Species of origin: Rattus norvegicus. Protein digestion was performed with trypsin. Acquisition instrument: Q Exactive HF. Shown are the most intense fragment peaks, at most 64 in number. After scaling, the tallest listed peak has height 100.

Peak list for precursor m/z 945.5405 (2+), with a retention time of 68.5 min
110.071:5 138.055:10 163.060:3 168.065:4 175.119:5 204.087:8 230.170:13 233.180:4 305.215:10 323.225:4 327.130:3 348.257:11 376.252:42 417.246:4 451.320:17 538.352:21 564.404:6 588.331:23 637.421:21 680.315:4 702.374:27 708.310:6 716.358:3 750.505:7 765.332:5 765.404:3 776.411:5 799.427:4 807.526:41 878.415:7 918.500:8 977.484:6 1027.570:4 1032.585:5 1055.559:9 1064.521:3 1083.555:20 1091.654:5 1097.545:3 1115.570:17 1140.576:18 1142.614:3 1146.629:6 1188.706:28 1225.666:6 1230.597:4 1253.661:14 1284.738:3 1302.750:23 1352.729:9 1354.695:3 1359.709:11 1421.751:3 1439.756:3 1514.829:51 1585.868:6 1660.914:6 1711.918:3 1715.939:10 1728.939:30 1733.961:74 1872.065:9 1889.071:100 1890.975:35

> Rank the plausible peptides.
- (tmtpro)-APDNPFHGIVSK(tmtpro) | high

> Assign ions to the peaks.
110.071 -> imm. H, 305.215 -> cleaved tag, 327.130 -> internal PDN, 348.257 -> a1, 376.252 -> b1, 451.320 -> y1, 538.352 -> y2, 588.331 -> b3, 637.421 -> y3, 702.374 -> b4, 708.310 -> internal PDNPFH, 750.505 -> y4, 799.427 -> b5, 807.526 -> y5, 1055.559 -> a7, 1083.555 -> b7, 1091.654 -> y7, 1140.576 -> b8, 1188.706 -> y8, 1225.666 -> a9, 1253.661 -> b9, 1284.738 -> y9-H2O, 1302.750 -> y9, 1352.729 -> b10, 1421.751 -> b11-H2O, 1439.756 -> b11, 1514.829 -> y11